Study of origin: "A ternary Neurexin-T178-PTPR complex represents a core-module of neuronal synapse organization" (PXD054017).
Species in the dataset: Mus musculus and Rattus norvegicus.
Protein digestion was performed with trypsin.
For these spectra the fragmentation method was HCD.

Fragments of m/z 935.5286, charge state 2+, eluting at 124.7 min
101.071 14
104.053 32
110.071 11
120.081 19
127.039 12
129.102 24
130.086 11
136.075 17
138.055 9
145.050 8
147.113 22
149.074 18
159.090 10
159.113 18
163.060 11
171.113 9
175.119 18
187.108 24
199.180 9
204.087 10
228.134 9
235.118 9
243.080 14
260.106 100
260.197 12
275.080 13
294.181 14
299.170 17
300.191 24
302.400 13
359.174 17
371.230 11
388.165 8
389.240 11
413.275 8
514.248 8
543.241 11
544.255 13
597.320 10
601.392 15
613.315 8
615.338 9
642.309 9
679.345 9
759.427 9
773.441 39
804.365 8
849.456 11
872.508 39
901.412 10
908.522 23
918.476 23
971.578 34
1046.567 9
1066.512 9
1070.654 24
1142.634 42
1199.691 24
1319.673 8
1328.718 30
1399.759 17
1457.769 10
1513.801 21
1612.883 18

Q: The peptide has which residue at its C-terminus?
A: K = lysine.

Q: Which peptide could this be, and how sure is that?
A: SVILDSLPHPYAIAVFK
Estimated confidence: 99%
Other possibilities: n/a

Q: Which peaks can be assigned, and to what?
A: 1142.634: y10, 187.108: b2, 129.102: y1-H2O, 300.191: b3, 908.522: y8, 147.113: y1, 120.081: imm F, 159.113: a2, 136.075: imm Y, 294.181: y2, 110.071: imm H, 130.086: y1-NH3, 1457.769: y13, 597.320: b6-H2O, 615.338: b6, 413.275: b4
Apparently also in the isolation window: MQVNAEEVVVGDLVEIK/2 at m/z 936.49, with 260.106: b2, 260.197: y2, 359.174: b3, 389.240: y3, 544.255: b5, 601.392: y5, 773.441: y7, 872.508: y8, 901.412: b8, 971.578: y9, 1070.654: y10, 1199.691: y11, 1328.718: y12, 1399.759: y13, 1513.801: y14, 1612.883: y15